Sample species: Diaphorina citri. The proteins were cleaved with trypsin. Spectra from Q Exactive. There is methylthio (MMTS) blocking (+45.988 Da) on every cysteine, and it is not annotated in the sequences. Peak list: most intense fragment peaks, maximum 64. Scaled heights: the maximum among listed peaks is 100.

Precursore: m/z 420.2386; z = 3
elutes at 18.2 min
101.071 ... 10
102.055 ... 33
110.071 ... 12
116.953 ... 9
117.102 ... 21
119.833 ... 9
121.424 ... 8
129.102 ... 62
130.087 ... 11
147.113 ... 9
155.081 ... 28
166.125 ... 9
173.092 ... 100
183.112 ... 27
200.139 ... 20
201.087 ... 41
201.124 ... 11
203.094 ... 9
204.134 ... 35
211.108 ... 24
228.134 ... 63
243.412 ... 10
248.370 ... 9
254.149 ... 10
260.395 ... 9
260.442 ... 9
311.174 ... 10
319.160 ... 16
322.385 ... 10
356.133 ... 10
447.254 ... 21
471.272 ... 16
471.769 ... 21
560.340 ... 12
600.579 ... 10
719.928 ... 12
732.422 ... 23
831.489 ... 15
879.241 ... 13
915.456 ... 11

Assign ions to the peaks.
[(147.11, "y1 +K"), (204.13, "y2 +G"), (319.16, "y3 +D"), (447.25, "y4 +K"), (560.34, "y5 +L"), (732.42, "y7 +TA"), (831.49, "y8 +V"), (201.09, "b2 +AE"), (129.10, "y1-H2O"), (130.09, "y1-NH3"), (471.27, "y9-H2O^2"), (471.77, "y9-NH3^2"), (173.09, "a2"), (183.11, "VT-H2O internal"), (200.14, "VQ-CO internal"), (201.12, "VT internal"), (228.13, "VQ internal"), (101.07, "immonium Q"), (102.06, "immonium E")]

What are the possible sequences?
AEVQVTALKDGK, probability 99%

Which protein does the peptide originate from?
LOW QUALITY PROTEIN: apolipophorins-like (LOC103505251, A0A3Q0IJI9), residues 2146 to 2157.

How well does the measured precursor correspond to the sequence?
The expected m/z is 420.2382, making the error +0.9 ppm.